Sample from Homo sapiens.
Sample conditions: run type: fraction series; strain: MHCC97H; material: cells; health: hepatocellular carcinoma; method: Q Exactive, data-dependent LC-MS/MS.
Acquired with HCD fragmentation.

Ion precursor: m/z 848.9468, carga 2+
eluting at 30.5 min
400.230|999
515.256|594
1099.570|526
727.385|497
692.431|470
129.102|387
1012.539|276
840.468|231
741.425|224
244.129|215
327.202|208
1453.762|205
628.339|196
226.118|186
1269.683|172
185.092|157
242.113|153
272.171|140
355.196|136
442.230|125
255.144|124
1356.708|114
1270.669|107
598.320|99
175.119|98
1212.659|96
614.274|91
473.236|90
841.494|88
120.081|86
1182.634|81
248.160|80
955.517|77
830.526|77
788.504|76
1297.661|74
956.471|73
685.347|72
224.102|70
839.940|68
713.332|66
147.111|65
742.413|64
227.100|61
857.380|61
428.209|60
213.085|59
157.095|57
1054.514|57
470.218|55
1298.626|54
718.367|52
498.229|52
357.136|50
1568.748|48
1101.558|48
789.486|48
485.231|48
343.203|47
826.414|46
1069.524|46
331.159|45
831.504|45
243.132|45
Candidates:
- KDPSGLSGDVLIN[Deamidated]GAPR [very strong]
Modifications: deamidation on N13; Backbone bonds with an ion: 13 of 16; Protein's organism: Homo sapiens; Precursor neutral mass: 1695.879 Da; Stretches of unproven order: K1-D2, D9-V10, G14-A15
Peak labels: 157.095 is PS-CO internal; 175.119 is y1; 185.092 is PS internal; 213.085 is DP internal; 224.102 is PSG-H2O internal; 226.118 is b2-H2O; 227.100 is b2-NH3; 242.113 is PSG internal; 244.129 is b2; 255.144 is y2-NH3; 272.171 is y2; 355.196 is PSGL internal; 400.230 is y4; 428.209 is b4; 442.230 is PSGLS internal; 485.231 is b5; 498.229 is y5-NH3; 515.256 is y5; 598.320 is b6; 628.339 is y6; 685.347 is b7; 727.385 is y15++; 741.425 is y7; 839.940 is parent-H2O++; 955.517 is y9; 956.471 is b10; 1012.539 is y10; 1099.570 is y11; 1182.634 is b12; 1212.659 is y12; 1269.683 is y13; 1297.661 is b13; 1356.708 is y14; 1453.762 is y15